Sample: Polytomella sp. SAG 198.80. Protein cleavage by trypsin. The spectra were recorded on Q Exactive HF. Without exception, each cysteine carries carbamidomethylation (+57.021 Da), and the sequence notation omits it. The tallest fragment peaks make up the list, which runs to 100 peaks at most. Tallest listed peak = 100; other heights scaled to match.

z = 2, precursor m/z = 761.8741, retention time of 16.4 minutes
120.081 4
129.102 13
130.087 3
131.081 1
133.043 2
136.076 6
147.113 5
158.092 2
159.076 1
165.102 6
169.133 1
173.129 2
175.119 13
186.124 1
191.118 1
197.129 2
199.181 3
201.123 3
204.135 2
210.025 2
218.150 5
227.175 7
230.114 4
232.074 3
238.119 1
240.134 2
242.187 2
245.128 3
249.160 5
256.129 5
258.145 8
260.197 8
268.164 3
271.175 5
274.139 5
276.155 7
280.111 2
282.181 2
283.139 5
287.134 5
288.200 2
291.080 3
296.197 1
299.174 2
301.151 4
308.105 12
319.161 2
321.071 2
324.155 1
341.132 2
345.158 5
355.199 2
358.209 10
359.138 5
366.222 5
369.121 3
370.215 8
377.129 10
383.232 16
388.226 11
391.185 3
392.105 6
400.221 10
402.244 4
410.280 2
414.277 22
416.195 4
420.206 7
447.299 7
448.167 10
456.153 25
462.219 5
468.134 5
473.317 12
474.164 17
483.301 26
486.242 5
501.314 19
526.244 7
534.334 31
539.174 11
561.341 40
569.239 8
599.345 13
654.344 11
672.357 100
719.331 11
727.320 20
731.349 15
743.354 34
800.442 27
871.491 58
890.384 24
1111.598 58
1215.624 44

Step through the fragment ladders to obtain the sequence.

For precursor m/z 761.8741 and charge 2+: neutral mass 1521.734 Da.

We read the y series from the C-terminus, starting from water plus a proton (19.018):
y1 147.113: +128.095 = K
y2 276.155: +129.042 = E
y3 391.185: +115.030 = D
y4 462.219: +71.034 = A
y6 672.357: +210.138 = perhaps L/I + P (order unknown)
y7 800.442: +128.085 = K
y8 871.491: +71.049 = A
y 1215.624: +344.133 = a gap of unknown composition
What remains between the final y ion and the whole peptide (MH+)? 307.12 = perhaps C(+57.02) + F (order unknown)

b series, read from the N-terminus, starting from a proton (1.007):
b2 308.105: +307.098 = perhaps C(+57.02) + F (order unknown)
b3 468.134: +160.029 = C(+57.02)
b4 539.174: +71.040 = A

Across the two ladders, b 539.174 to the complement of y 871.491: 113.08 = L/I

Result: [307.098]CALAK[210.138]ADEK, incomplete where a mass is shown. I and L are not distinguished.

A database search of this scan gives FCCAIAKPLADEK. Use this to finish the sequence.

The gap of 307.098 is FC[Carbamidomethyl], calculated 307.099.
The gap of 210.138 is PL, calculated 210.137.
Peptide mass: 1521.732 Da (calculated).

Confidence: 99%
Ions assigned: 672.357 [y6] | 871.491 [y8] | 1215.624 [y11] | 800.442 [y7] | 129.102 [y1-H2O] | 308.105 [b2] | 539.174 [b4] | 654.344 [y6-H2O] | 258.145 [y2-H2O] | 276.155 [y2] | 392.105 [int(CCA)] | 468.134 [b3] | 147.113 [y1] | 462.219 [y4] | 345.158 [int(CAI)] | 416.195 [int(CAIA)] | 120.081 [F immonium] | 391.185 [y3] | 130.087 [y1-NH3] | 282.181 [int(PLA)] | 280.111 [a2] | 133.043 [C(cam) immonium]